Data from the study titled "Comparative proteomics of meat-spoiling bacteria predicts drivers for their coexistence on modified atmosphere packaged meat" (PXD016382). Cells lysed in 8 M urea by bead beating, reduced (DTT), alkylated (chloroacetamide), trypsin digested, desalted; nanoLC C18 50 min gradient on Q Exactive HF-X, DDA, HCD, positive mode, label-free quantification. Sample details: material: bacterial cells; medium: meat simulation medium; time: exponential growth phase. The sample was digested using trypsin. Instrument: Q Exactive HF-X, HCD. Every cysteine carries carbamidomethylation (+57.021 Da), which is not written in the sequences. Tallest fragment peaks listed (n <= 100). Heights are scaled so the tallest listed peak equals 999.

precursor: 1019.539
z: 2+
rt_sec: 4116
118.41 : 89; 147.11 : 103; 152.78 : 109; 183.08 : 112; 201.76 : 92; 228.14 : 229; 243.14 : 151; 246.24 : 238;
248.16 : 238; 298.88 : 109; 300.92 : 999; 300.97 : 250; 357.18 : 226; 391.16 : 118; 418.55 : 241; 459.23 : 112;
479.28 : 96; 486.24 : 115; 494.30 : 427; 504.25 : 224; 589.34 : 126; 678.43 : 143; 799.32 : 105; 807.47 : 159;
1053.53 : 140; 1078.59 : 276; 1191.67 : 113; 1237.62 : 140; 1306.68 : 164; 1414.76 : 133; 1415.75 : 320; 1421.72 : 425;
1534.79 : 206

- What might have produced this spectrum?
  GGLEFIDDIDGVEAIFVTK
Est. probability: 0.99

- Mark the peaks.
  {"147.11": "y1", "228.14": "b3", "243.14": "internal LE", "248.16": "y2", "357.18": "b4", "486.24": "b5-H2O", "494.30": "y4", "504.25": "b5", "678.43": "y6", "807.47": "y7", "1078.59": "y10", "1191.67": "y11", "1421.72": "y13"}

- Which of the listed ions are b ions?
  b3, b4 and b5.